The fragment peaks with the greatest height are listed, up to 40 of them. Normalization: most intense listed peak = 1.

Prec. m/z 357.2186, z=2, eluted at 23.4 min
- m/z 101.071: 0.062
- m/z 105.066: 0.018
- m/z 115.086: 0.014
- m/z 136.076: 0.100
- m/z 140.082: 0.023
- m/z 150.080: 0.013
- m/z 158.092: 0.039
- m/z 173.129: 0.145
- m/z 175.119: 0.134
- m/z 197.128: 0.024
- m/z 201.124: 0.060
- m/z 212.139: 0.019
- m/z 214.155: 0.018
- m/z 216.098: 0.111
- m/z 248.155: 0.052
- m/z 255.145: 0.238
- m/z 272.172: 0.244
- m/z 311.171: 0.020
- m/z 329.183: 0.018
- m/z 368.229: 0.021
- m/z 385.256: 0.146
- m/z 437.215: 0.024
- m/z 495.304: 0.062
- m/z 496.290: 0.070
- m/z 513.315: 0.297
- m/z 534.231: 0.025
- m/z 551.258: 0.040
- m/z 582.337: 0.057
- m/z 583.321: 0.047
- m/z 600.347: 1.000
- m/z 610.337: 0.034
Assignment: AGISLPR [very likely, 90%]
Modifications: none
Elemental formula: C31H56N10O9
Error: -0.7 ppm
Share of listed intensity explained: 30%
Cleavages seen: 3 of 6
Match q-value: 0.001
Order not shown by the fragments: A1-S4
Marked peaks: a2 at 101.071 | y1-NH3 at 158.092 | y1 at 175.119 | a3 at 214.155 | y2-NH3 at 255.145 | y2 at 272.172 | b4-H2O at 311.171 | b4 at 329.183 | y3-NH3 at 368.229 | y3 at 385.256

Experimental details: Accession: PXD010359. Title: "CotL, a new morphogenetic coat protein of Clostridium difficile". Source organism: Clostridioides difficile 630. Sample conditions: strain: 630; material: spores; extract: total spore proteins, urea 8 M. Digestion enzyme: trypsin. Note that the data were acquired on Q Exactive HF with HCD fragmentation.